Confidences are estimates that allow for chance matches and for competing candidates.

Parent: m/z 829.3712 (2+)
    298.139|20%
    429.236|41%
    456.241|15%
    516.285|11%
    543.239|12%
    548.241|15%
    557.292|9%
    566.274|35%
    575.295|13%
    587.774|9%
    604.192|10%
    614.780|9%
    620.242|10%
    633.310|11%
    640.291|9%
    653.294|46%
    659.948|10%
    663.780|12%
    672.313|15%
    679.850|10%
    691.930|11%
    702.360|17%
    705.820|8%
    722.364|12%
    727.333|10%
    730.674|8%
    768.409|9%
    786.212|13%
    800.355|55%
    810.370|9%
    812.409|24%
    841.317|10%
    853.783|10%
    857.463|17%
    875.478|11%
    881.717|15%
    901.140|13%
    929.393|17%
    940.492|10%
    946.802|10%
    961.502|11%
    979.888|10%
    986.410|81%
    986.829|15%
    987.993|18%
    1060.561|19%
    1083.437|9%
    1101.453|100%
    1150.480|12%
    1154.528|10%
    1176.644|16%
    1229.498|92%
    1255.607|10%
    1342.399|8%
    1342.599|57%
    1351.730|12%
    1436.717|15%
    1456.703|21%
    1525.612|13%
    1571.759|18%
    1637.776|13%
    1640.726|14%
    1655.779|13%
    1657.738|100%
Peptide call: DSLLQDGEFSM(+31.99)DLR 0.85
Calculated mass: 1656.7301 Da
Precursor error: -1.4 ppm
Cleavages seen: 7 of 13
Protein match: Profilin-1 (PFN1, P07737)
Species: Homo sapiens
Order not shown by the fragments: D1-L3, S10-R14
Fragment matches: 653.294 y5+; 800.355 y6+; 929.393 y7+; 986.410 y8+; 1101.453 y9+; 1229.498 y10+; 1342.599 y11+; 429.236 b4+; 557.292 b5+; 672.313 b6+; 548.241 y4-H2O+; 1083.437 y9-H2O+; 298.139 b3-H2O+; 1657.738 prec+

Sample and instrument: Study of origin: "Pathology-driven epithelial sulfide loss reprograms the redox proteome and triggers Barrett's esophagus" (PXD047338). The sample comes from Homo sapiens. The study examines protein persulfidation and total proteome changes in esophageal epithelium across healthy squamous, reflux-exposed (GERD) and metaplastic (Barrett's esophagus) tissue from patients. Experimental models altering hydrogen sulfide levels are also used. The sample: material: esophageal biopsy. The protease used was trypsin. Mass spectrometer used: timsTOF Pro 2.